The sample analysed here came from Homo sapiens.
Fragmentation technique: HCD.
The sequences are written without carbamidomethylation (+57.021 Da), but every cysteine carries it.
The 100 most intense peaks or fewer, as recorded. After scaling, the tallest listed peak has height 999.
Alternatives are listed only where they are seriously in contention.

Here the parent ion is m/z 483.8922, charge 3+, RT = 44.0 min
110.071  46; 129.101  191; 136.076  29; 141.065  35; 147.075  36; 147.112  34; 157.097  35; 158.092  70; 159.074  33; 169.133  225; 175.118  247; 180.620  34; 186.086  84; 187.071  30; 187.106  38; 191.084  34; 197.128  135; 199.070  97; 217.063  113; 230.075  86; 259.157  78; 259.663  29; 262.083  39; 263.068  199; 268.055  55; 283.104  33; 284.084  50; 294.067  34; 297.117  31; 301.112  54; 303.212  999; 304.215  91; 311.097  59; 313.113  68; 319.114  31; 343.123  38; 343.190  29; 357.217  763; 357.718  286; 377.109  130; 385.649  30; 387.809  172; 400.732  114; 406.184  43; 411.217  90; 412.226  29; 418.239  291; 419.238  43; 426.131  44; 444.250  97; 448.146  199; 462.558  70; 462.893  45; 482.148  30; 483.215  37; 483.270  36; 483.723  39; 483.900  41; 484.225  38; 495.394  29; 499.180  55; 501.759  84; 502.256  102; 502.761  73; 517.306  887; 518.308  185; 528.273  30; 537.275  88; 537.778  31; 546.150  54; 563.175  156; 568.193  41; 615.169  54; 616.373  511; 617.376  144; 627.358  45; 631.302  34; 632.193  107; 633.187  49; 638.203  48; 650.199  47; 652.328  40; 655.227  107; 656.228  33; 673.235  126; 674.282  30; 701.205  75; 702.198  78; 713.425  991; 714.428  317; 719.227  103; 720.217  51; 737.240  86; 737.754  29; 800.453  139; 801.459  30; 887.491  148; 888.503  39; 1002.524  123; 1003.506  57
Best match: M[Oxidation]DNADSSPVVDKR
Estimated probability: 0.99
PTMs: oxidation on M1; Backbone bonds with an ion: 11 of 12; From protein: Kinectin (KTN1, Q86UP2); Residues: 237-249; Protein's organism: Homo sapiens; Neutral mass: 1448.655 Da
Ion assignments:
158.09	y1-NH3
159.07	int. AD-CO
169.13	int. PV-CO
175.12	y1
186.09	int. NA
187.07	int. AD
197.13	int. PV
199.07	b2-CH4SO
230.08	int. DN
259.16	y4²⁺
263.07	b2
301.11	int. DNA
303.21	y2
304.22	y2 13C
313.11	b3-CH4SO
357.22	y6²⁺
357.72	y6²⁺ 13C
377.11	b3
400.73	y7²⁺
418.24	y3
444.25	y8²⁺
448.15	b4
462.56	parent-CH4SO³⁺
462.89	parent-CH4SO³⁺ 13C
501.76	y9²⁺
502.26	y9²⁺ 13C
502.76	y9²⁺ 13C2
517.31	y4
518.31	y4 13C
528.27	y10-H2O²⁺
537.28	y10²⁺
537.78	y10²⁺ 13C
546.15	b5-NH3
563.18	b5
616.37	y5
617.38	y5 13C
632.19	b6-H2O
633.19	b6-NH3
650.20	b6
673.24	b7-CH4SO
713.43	y6
714.43	y6 13C
719.23	b7-H2O
720.22	b7-NH3
737.24	b7
800.45	y7
801.46	y7 13C
887.49	y8
1002.52	y9